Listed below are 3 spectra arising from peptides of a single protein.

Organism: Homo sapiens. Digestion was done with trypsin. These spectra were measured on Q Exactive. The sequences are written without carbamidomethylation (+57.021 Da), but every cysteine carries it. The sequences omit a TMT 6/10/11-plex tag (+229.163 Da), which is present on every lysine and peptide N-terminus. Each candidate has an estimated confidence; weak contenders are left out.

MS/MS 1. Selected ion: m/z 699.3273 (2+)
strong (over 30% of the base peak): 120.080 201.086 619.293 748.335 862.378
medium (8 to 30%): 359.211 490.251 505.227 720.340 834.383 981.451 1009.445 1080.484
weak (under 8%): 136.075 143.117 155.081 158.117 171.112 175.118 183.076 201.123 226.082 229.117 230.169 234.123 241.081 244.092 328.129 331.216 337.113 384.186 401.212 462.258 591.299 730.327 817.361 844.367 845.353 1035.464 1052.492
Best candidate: EMEENFAVEA - 0.99
Matched peaks:
- b5, 862.378
- imm(F), 120.080
- b4, 748.335
- b3, 619.293
- y2-H2O, 201.086
- b2, 490.251
- a5, 834.383
- a6, 981.451
- b6, 1009.445
- b1, 359.211
- a4, 720.340
- b7, 1080.484
- tag ion, 230.169
- a3, 591.299
- internal VE-CO, 201.123
- internal VE, 229.117
- a1, 331.216
- a2, 462.258
- internal AV-CO, 143.117
- internal EN, 244.092
- a7, 1052.492
- internal EN-H2O, 226.082
- b5-H2O, 844.367
- b5-NH3, 845.353
- internal AV, 171.112
- b4-H2O, 730.327

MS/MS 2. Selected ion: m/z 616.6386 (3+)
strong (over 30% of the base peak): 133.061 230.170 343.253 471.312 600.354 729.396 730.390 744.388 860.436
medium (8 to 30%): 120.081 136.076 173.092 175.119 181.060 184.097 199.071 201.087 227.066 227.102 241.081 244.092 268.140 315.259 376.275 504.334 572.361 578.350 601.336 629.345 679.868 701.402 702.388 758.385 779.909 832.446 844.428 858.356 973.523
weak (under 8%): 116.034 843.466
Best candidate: LQEEMLQREEAEN - 0.99
Matched peaks:
- y1, 133.061
- tag ion, 230.170
- b4, 729.396
- b1, 343.253
- b3, 600.354
- b2, 471.312
- b5, 860.436
- a1, 315.259
- b10^2+, 758.385
- a3, 572.361
- y2-H2O, 244.092
- a4, 701.402
- b6, 973.523
- b8^2+, 629.345
- internal EA, 201.087
- internal EA-CO, 173.092
- a5, 832.446
- y7-NH3, 858.356
- y1-NH3, 116.034

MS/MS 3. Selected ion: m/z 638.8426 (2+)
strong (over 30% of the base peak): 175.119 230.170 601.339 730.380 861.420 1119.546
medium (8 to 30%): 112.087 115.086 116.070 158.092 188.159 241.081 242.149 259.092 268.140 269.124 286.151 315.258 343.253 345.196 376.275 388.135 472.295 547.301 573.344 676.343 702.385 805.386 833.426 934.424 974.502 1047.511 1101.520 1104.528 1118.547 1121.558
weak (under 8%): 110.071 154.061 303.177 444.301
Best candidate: LQ[Deamidated]EEMLQR - 0.99
Matched peaks:
- b4, 730.380
- tag ion, 230.170
- y1, 175.119
- b5, 861.420
- b3, 601.339
- a4, 702.385
- y4, 547.301
- b2, 472.295
- b1, 343.253
- y2-NH3, 286.151
- a1, 315.258
- y1-NH3, 158.092
- y5, 676.343
- y6, 805.386
- internal Q[Deamidated]E, 259.092
- y7, 934.424
- a5, 833.426
- imm(R-NH3), 112.087
- internal LQ, 242.149
- b6, 974.502
- internal Q[Deamidated]E-H2O, 241.081
- internal Q[Deamidated]EE, 388.135
- a3, 573.344
- a2, 444.301
- y2, 303.177

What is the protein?
Vimentin (VIM, P08670).

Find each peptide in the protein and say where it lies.
LQEEMLQR (189-196), LQEEMLQREEAEN (189-201), EMEENFAVEA (346-355).

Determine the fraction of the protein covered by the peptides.
23 of 466 amino acid residues (5%).